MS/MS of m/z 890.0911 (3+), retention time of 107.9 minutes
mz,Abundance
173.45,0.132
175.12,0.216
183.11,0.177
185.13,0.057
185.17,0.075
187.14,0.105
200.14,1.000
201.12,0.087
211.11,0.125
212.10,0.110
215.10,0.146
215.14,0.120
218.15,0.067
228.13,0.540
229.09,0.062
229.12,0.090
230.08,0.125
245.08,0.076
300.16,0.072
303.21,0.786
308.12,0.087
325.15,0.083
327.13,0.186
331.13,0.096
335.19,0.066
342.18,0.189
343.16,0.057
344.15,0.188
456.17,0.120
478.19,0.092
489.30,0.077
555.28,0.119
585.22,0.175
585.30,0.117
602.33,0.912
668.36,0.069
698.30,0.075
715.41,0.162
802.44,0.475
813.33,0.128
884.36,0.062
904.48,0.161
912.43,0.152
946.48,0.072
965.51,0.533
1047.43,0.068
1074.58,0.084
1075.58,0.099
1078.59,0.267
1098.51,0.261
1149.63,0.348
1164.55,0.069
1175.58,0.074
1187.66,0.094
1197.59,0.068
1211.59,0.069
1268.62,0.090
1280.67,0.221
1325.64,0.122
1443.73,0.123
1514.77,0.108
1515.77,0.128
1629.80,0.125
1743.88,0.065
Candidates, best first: {"NINPNDEEIDAYMALYSIPSDKR": "confident"}
Molecular formula: C115H178N30O41S | Calculated mass: 2667.2486 Da | Precursor error: +1.1 ppm | Bonds covered: 14 of 22 | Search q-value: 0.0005 | Protein match: peptidylprolyl isomerase (HMPREF0397_0661, D5RBS6) | Measured neutral mass: 2667.251 Da | Order taken from the database: N1-I2, P4-I9, P19-D21
Fragment assignments:
y1	175.12
y2	303.21
y5	602.33
y6	715.41
y7	802.44
y8	965.51
y9	1078.59
y10	1149.63
y11	1280.67
y12	1443.73
y13	1514.77
y14	1629.80
b2	228.13
b3	342.18
y5-17	585.30
b2-17	211.11
b3-17	325.15
a2	200.14
internal SI-18	183.11
internal AL	185.13
internal SI	201.12
internal NP	212.10
internal ID	229.12
internal ND	230.08
internal DE	245.08
internal IDA	300.16
internal PND	327.13
internal PNDE	456.17
internal PNDEE	585.22
internal PNDEEI	698.30
y13 13C	1515.77

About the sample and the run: Taxon: Fusobacterium nucleatum subsp. nucleatum ATCC 23726. The study maps transcript 5' and 3' ends in Fusobacterium nucleatum and characterises FoxJ, a sigma E-dependent small RNA. Proteomics compared cells overexpressing FoxJ from a plasmid with empty-plasmid controls, by analysis of an excised SDS gel band and by label-free total proteome analysis. Experimental condition: strain: ATCC 23726; material: cells; genome: NZ_CP028109.1. Proteolysis was carried out with trypsin. Fragmentation: HCD; instrument: Orbitrap Fusion.